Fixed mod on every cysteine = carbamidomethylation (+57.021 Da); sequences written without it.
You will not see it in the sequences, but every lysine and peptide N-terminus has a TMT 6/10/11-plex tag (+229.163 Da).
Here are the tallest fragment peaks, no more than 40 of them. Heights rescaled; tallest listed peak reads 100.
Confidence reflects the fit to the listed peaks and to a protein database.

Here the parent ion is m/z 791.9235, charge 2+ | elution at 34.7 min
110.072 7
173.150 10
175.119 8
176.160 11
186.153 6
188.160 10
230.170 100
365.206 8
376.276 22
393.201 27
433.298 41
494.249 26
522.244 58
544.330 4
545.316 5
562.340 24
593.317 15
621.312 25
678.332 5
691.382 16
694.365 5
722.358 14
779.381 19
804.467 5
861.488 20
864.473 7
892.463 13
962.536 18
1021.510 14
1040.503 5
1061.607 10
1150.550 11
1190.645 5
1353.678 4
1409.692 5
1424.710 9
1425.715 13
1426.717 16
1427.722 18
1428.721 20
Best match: M[Dioxidation]EVTGLEEGK [0.90]
Modifications: dioxidation on M1 | Theoretical neutral mass: 1581.8326 Da | Error: -0.1 ppm | Explained intensity: 78% | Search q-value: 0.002 | Protein match: Titin (Ttn, A2ASS6) | Location: 15435-15444 | Organism: Mus musculus | Precursor neutral mass: 1581.832 Da
Labelled peaks: {"230.170": "whole tag", "522.244": "b2", "433.298": "y2", "393.201": "b1", "494.249": "a2", "621.312": "b3", "562.340": "y3", "376.276": "y1", "861.488": "y6", "779.381": "b5", "962.536": "y7", "691.382": "y4", "593.317": "a3", "722.358": "b4", "1021.510": "b7", "892.463": "b6", "1150.550": "b8", "1061.607": "y8", "365.206": "a1", "864.473": "a6", "545.316": "y3-NH3", "1190.645": "y9", "804.467": "y5", "694.365": "a4", "544.330": "y3-H2O"}

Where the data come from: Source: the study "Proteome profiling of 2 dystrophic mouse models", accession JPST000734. Sample species: Mus musculus. Sample conditions: strain: C57BL/6 background; material: tibialis anterior muscle; health: mixed: healthy and Duchenne muscular dystrophy models; time: 80 weeks of age; multiplexed genotypes: wild type, mdx, mdx52 (3 mice each); fraction: IEF fraction 33. Protease used: trypsin. MS instrument: Q Exactive | fragmentation: HCD.